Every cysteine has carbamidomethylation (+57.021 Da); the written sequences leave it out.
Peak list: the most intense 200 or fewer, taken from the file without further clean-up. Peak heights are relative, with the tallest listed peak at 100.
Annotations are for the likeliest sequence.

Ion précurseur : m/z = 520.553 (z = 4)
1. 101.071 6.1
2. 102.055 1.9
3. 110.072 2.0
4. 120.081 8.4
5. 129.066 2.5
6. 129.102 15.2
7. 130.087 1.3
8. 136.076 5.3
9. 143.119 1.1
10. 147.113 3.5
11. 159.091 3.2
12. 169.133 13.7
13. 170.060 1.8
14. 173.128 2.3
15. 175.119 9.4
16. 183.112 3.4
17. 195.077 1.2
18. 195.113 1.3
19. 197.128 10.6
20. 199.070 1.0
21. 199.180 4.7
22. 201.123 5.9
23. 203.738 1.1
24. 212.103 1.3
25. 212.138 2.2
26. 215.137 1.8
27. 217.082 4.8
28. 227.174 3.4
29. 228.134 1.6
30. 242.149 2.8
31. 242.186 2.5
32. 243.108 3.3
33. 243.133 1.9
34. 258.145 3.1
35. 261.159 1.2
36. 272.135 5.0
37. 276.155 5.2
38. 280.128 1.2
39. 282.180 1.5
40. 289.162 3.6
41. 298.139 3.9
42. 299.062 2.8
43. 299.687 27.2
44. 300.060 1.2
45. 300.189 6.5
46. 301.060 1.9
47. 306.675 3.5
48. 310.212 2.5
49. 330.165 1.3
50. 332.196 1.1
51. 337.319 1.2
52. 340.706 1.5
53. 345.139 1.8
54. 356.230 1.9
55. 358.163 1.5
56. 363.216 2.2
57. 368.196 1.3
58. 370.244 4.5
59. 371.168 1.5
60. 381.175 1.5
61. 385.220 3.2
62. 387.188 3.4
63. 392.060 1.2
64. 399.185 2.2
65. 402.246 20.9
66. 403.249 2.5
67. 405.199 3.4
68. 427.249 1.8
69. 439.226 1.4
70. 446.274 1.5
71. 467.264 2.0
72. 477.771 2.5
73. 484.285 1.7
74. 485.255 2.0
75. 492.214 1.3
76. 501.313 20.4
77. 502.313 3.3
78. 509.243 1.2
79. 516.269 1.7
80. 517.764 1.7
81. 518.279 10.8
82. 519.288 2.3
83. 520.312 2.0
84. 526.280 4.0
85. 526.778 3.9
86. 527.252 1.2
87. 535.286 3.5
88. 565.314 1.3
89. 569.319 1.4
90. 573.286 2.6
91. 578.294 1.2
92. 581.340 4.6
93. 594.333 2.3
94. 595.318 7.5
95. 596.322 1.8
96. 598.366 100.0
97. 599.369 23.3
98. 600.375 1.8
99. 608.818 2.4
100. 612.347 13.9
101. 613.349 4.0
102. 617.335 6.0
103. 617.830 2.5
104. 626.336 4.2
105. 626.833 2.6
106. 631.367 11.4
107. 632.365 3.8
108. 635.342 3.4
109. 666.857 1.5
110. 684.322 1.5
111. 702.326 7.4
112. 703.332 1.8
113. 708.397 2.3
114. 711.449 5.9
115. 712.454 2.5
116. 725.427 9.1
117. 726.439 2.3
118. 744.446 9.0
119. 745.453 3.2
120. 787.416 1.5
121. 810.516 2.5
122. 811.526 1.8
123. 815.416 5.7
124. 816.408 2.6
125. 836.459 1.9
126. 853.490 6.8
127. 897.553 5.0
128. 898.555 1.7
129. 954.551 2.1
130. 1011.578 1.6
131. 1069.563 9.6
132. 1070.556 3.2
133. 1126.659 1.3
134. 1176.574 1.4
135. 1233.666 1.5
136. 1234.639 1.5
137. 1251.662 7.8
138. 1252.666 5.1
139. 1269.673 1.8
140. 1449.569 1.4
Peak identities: {"175.119": "y_1", "289.162": "y_2", "402.246": "y_3", "501.313": "y_4", "598.366": "y_5", "299.687": "y_5++", "711.449": "y_6", "356.230": "y_6++", "810.516": "y_7", "897.553": "y_8", "242.186": "b_2", "370.244": "b_3", "484.285": "b_4", "612.347": "b_5", "306.675": "b_5++", "725.427": "b_6", "363.216": "b_6++", "853.490": "b_7", "427.249": "b_7++", "477.771": "b_8++", "1069.563": "b_9", "535.286": "b_9++", "1269.673": "b_11", "635.342": "b_11++", "272.135": "y_2-NH3", "385.220": "y_3-NH3", "581.340": "y_5-NH3", "467.264": "b_4-NH3", "594.333": "b_5-H2O", "595.318": "b_5-NH3", "708.397": "b_6-NH3", "836.459": "b_7-NH3", "526.280": "b_9-H2O++", "1251.662": "b_11-H2O", "626.336": "b_11-H2O++", "169.133": "internal PV-CO", "173.128": "internal LS-CO", "183.112": "internal LS-H2O", "197.128": "internal PV", "199.070": "internal TD-H2O", "201.123": "internal LS", "217.082": "internal TD", "228.134": "internal IN", "242.149": "internal LQ", "243.108": "internal QN", "282.180": "internal LSV-H2O", "300.189": "internal LSV", "310.212": "internal VIP", "330.165": "internal TDL", "345.139": "internal QTD", "371.168": "internal QNQ", "101.071": "Imm-Q", "403.249": "y_3 isotope", "502.313": "y_4 isotope", "526.778": "b_9-H2O++ isotope", "596.322": "b_5-NH3 isotope", "599.369": "y_5 isotope", "600.375": "y_5 2nd isotope", "613.349": "b_5 isotope", "626.833": "b_11-H2O++ isotope", "712.454": "y_6 isotope", "811.526": "y_7 isotope", "898.555": "y_8 isotope", "1252.666": "b_11-H2O isotope"}
Candidate peptides: {"KLQNQLQTDLSVIPVINR": "firm, 99%"}
PTMs: none | Chemical formula: C91H159N27O28 | Calculated mass: 2078.1848 Da | Matched intensity: 67% | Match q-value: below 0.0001 | Precursor neutral mass: 2078.183 Da | Residues the ladder does not order: K1-L2

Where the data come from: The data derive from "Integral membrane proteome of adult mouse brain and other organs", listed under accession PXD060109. Material from Mus musculus was analysed. Sample details: genotype: wild type; material: intestine; extract: integral membrane fraction (carbonate-extracted); time: adult. Enzyme used for proteolysis: trypsin.